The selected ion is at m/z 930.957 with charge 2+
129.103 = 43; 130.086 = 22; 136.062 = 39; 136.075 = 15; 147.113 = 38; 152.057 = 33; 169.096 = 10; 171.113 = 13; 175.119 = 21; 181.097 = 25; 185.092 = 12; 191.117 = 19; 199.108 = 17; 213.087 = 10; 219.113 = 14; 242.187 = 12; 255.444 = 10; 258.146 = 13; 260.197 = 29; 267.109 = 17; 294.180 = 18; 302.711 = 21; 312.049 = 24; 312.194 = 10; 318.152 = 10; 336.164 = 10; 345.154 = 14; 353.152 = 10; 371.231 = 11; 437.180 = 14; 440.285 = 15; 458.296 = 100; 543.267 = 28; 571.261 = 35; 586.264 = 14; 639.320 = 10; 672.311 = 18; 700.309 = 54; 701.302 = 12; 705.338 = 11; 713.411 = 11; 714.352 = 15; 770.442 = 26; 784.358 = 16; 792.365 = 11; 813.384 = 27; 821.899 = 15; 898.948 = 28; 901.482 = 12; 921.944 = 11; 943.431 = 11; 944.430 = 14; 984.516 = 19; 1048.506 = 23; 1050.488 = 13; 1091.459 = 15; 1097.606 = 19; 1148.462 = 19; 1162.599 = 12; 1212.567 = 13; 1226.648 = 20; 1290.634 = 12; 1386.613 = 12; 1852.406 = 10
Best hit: AFGSAHEIM(+15.99)MGPSAPTLK, probability 55% / AFGSAHEIMM(+15.99)GPSAPTLK, probability 40%
The site of the modification is ambiguous.
Taxon: Caenorhabditis elegans
Precursor neutral mass: 1859.899 Da
Assigned peaks under the best match:
129.103,y1-H2O+
130.086,y1-NH3+
147.113,y1+
169.096,int(AP)
171.113,int(PT-CO)
181.097,int(PT-H2O)
185.092,int(PS)
191.117,a2+
199.108,int(PT)
219.113,b2+
242.187,y2-H2O+
260.197,y2+
267.109,int(HE)
294.180,int(PTL-H2O)
312.194,int(PTL)
345.154,b4-H2O+
440.285,y4-H2O+
458.296,y4+
543.267,a6+
571.261,b6+
672.311,a7+
700.309,b7+
705.338,y13-H2O++
713.411,y7+
714.352,y13++
770.442,y8+
792.365,b16-H2O++
813.384,b8+
821.899,y16++
898.948,parent-CH4SO++
901.482,y9+
921.944,parent-H2O++
984.516,y10-CH4SO+
1048.506,y10+
1091.459,b10+
1097.606,y11-CH4SO+
1226.648,y12-CH4SO+
1290.634,y12+

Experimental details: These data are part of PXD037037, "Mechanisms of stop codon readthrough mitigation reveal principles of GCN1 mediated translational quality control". Organisms in this study: Caenorhabditis elegans and Homo sapiens. The enzyme used for digestion was trypsin. The instrument in this experiment was Q Exactive HF; ions were fragmented by HCD.